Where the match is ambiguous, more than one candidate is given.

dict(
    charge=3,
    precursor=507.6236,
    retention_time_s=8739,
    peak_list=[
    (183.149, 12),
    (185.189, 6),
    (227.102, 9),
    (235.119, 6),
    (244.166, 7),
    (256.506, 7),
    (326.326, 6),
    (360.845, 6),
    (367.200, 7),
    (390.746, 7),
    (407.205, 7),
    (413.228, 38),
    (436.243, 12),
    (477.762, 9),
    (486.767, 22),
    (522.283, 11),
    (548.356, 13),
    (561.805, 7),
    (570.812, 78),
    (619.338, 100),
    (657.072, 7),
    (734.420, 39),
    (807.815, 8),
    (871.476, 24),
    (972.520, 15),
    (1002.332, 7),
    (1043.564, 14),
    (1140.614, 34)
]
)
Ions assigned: 548.356 [y4], 734.420 [y6], 871.476 [y7], 436.243 [y7^2+], 972.520 [y8], 486.767 [y8^2+], 1043.564 [y9], 522.283 [y9^2+], 1140.614 [y10], 570.812 [y10^2+], 619.338 [y11^2+], 413.228 [y11^3+], 477.762 [y8-H2O^2+], 561.805 [y10-H2O^2+], 367.200 [internal PPAT], 407.205 [internal PATH]
Likeliest peptide: GLLPPATHGELLFR
Confidence in the match: very high
Next best: none
Calculated monoisotopic mass: 1519.8511 Da
Error: -1.4 ppm
Intensity explained: 83%
Cleavages seen: 7 of 13
Measured neutral mass: 1519.849 Da

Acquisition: The sample comes from Chlorobaculum tepidum TLS. Recorded for this sample: material: whole cell lysate; time: 40 hours post incubation. For digestion, trypsin was used. MS2 fragmentation method: HCD.